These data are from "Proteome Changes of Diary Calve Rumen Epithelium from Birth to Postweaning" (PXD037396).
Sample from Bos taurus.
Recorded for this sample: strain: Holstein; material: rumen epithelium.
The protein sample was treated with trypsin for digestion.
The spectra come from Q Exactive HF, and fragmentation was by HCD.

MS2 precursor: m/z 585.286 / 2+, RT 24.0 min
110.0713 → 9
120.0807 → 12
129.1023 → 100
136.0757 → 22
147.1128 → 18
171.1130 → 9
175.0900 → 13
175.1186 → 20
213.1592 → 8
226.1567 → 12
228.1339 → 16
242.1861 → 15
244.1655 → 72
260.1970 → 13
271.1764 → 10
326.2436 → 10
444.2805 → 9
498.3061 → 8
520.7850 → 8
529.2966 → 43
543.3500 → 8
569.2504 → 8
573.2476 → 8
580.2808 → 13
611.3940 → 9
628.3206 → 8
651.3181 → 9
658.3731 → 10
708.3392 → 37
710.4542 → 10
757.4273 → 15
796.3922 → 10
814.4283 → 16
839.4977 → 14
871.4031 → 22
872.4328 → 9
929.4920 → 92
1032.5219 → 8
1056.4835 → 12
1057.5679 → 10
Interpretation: LGGAYGAGGFGSR
Est. probability: 99%
Monoisotopic mass: 1168.5625 Da
Cleavages seen: 8 of 12
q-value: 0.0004
Protein match: Keratin, type II cytoskeletal 5 (KRT5, Q5XQN5)
Species: Bos taurus
Precursor neutral mass: 1168.557 Da
Peptide ends: one end was not made by the enzyme
Order not shown by the fragments: G8-S12
Ions assigned: imm F (120.0807), imm Y (136.0757), b2 (171.1130), y1 (175.1186), b3 (228.1339), y6 (580.2808), y7 (651.3181), y8 (708.3392), y9 (871.4031), y12 (1056.4835)